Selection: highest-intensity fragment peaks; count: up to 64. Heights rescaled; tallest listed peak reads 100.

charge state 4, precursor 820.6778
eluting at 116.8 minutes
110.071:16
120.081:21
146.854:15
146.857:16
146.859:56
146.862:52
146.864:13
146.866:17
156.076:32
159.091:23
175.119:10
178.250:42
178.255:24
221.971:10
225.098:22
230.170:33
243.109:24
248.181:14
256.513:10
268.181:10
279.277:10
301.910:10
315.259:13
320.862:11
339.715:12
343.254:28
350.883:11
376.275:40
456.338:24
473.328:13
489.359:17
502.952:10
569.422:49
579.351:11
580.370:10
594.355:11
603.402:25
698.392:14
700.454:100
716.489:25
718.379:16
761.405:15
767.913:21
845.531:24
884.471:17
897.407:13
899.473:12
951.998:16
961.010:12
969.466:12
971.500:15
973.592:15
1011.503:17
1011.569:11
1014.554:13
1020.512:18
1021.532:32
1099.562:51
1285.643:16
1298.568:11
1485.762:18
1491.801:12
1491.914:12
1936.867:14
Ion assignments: y(1) +K[+229.1629] at 376.275, y(2) +L at 489.359, y(3) +N at 603.402, y(4) +P at 700.454, y(7) +GPC[+57.0215] at 1014.554, b(1) +[+229.1629]-I at 343.254, b(2) +I at 456.338, b(3) +I at 569.422, b(4) +F at 716.489, b(5) +E at 845.531, b(6) +Q at 973.592, b(10) at 1491.801, b(15)-17^2 at 1011.503, a(1) at 315.259, imm H at 110.071, imm F at 120.081, intact tag at 230.170
First choice: [+229.1629]-IIIFEQENFQGHSHELNGPC[+57.0215]PNLK[+229.1629]
Est. probability: 0.99
Runners-up: none in contention
Mods: a TMT 6/10/11-plex tag on the N-terminus, carbamidomethylation on C20 and a TMT 6/10/11-plex tag on K24
Elemental formula: C141[13C]8H229N37[15N]2O42S
Explained intensity: 36%
Neutral mass: 3278.682 Da
Order not fixed by the main ion series: E7-Q10, G11-N17, G18-C20

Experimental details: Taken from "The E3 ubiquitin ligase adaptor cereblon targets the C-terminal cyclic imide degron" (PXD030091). Organisms in this study: Homo sapiens and Bos taurus. Sample details: material: eye lens; extract: tryptic peptides, high-pH reversed-phase fraction; fraction: 4. The proteins had been digested by trypsin. Instrument and fragmentation method: Orbitrap Fusion Lumos, HCD.